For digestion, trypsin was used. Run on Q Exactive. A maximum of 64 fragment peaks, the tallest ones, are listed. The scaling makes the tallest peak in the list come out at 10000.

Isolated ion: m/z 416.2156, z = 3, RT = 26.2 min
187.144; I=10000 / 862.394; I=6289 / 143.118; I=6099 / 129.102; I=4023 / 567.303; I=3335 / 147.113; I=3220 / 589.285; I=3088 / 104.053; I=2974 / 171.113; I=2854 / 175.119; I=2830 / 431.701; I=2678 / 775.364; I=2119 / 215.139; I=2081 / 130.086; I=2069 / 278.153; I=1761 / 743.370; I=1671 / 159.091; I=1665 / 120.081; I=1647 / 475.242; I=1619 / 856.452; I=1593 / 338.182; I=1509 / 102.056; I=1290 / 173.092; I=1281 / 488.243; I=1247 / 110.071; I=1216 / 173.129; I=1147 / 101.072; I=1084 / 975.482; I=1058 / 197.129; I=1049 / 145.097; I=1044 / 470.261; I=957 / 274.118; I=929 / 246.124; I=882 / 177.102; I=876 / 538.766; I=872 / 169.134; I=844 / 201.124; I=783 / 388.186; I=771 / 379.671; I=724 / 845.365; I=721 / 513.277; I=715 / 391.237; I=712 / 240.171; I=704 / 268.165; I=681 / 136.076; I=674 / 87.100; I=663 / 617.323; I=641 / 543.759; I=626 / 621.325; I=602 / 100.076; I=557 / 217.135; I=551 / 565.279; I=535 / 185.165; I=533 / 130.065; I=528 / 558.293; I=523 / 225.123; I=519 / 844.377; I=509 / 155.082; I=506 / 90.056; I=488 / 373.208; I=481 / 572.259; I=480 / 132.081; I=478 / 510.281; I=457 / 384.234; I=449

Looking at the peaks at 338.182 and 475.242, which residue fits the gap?
Gap of 137.060 observed, consistent with residue mass 137.059 for histidine (H).

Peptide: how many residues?
It has 10 residues.

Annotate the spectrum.
y1 = 175.119 | y2 = 338.182 | y3 = 475.242 | y4 = 589.285 | y5 = 775.364 | y5^2+ = 388.186 | y6 = 862.394 | y6^2+ = 431.701 | y7 = 975.482 | y7^2+ = 488.243 | y8^2+ = 538.766 | b2 = 171.113 | y4-17 = 572.259 | y5-17^2+ = 379.671 | y6-17 = 845.365 | y9-18^2+ = 565.279 | a2 = 143.118 | internal AT-28 = 145.097 | internal AT-18 = 155.082 | internal AT = 173.092 | internal LS-28 = 173.129 | internal TL-28 = 187.144 | internal TL-18 = 197.129 | internal LS = 201.124 | internal TL = 215.139 | internal SW-28 = 246.124 | internal SW = 274.118 | internal ATLS = 373.208 | imm. H = 110.071 | imm. Y = 136.076 | imm. W = 159.091

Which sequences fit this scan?
VATLSWNHYR - firm, 99%
Probably co-isolated: INRLETELMK, charge 3, m/z 416.23; its peaks: y1 = 147.113 | y2 = 278.153 | b3 = 384.234 | y3 = 391.237 | y5 = 621.325 | b7 = 856.452